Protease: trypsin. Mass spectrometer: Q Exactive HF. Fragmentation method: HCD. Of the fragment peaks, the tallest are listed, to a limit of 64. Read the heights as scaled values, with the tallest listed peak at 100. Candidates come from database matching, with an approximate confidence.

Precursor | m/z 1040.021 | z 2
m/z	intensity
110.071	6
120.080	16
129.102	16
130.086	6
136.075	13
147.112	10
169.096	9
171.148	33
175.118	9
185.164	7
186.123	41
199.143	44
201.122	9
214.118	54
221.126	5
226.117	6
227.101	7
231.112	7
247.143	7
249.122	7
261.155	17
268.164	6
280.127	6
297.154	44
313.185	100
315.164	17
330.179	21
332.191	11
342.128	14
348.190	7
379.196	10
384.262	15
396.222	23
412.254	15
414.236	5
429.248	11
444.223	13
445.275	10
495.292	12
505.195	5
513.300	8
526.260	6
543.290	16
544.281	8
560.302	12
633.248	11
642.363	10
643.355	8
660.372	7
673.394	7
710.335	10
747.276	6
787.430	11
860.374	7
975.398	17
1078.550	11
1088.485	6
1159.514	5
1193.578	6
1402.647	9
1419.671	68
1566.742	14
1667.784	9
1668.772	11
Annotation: no ion series assigned
Sequences that fit: unknown
Measured neutral mass: 2078.027 Da